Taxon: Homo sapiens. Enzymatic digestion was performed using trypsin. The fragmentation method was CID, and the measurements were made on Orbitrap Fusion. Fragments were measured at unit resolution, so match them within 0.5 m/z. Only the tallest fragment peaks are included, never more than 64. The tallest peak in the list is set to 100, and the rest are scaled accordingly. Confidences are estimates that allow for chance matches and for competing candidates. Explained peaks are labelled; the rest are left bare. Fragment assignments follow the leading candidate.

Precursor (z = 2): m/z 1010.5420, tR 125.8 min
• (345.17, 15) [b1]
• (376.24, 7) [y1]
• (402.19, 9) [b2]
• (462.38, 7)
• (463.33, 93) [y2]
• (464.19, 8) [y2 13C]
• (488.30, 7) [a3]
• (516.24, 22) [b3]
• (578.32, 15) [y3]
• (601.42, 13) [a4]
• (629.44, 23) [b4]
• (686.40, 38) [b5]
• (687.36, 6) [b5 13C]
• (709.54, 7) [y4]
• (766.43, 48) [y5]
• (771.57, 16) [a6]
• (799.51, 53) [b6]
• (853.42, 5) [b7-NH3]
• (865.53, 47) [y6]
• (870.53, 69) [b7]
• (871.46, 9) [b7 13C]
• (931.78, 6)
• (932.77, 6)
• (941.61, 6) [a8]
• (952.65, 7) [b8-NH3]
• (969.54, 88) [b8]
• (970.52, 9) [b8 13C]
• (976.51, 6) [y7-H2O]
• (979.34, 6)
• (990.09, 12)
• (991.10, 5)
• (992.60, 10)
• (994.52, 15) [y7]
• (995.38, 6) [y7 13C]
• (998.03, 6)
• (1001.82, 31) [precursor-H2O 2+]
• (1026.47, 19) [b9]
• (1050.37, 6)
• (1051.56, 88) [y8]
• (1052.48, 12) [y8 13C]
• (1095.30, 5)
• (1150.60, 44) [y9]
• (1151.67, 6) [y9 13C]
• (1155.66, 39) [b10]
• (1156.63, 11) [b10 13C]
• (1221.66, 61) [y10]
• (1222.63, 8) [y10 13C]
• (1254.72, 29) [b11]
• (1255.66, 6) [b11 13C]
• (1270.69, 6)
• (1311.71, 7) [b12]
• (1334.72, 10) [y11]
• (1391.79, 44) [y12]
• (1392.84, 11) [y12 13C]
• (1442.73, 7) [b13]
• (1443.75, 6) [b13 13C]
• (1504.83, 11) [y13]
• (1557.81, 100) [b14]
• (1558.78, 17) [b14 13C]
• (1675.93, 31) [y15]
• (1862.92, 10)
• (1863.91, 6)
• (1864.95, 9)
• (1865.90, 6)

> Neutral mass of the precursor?
The calculation (m/z − 1.00728) × 2 returns 2019.069 Da.

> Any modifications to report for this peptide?
Yes. Modification(s): a TMT 6/10/11-plex tag on the N-terminus and a TMT 6/10/11-plex tag on K16.

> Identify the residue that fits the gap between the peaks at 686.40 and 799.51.
A residue mass of 113.08, that of leucine or isoleucine (L/I), matches the observed gap of 113.11.

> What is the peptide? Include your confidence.
[+229.1629]-DGNLGLAVGEVGMDSK[+229.1629], firm

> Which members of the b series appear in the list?
b1, b2, b3, b4, b5, b6, b7, b8, b9, b10, b11, b12, b13 and b14.

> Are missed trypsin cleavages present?
None present.

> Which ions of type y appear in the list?
y1, y2, y3, y4, y5, y6, y7, y8, y9, y10, y11, y12, y13 and y15.